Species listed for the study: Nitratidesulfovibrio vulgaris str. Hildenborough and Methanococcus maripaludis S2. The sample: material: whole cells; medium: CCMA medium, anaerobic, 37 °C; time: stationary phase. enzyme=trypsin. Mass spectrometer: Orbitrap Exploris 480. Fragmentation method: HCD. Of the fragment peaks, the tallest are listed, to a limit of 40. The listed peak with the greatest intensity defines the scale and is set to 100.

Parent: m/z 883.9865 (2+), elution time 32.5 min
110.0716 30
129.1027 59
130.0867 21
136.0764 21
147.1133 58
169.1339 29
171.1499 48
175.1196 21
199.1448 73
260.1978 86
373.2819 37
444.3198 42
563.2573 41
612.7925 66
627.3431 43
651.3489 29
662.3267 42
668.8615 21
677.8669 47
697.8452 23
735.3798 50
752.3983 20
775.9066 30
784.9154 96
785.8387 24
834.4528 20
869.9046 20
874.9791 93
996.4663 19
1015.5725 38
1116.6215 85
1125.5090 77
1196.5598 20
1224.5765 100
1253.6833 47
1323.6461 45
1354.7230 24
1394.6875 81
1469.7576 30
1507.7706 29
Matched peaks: y1 = 147.1133, y2 = 260.1978, y3 = 373.2819, y4 = 444.3198, y9 = 1015.5725, y10 = 1116.6215, y11 = 1253.6833, y11++ = 627.3431, y12 = 1354.7230, y12++ = 677.8669, y13 = 1469.7576, y13++ = 735.3798, y14++ = 784.9154, y15++ = 834.4528, b2 = 199.1448, b6 = 651.3489, b7 = 752.3983, b9 = 996.4663, b10 = 1125.5090, b10++ = 563.2573, b11 = 1224.5765, b11++ = 612.7925, b12 = 1323.6461, b12++ = 662.3267, b13 = 1394.6875, b13++ = 697.8452, b14 = 1507.7706, y1-H2O = 129.1027, y1-NH3 = 130.0867, y12-H2O++ = 668.8615, y14-H2O++ = 775.9066, a2 = 171.1499, precursor-H2O++ = 874.9791, Imm-H = 110.0716
Proposed sequence: VVVDTHTEDEVVAILK
Estimated confidence: secure
Share of listed intensity explained: 92%; Bonds covered: 14 of 15; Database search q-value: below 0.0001; Protein: D-lactate dehydrogenase (cytochrome) (DVU_0253, Q72FG1); Residues: 45-60; Taxon: Nitratidesulfovibrio vulgaris; Observed mass: 1765.958 Da; Order not fixed by the main ion series: E8-D9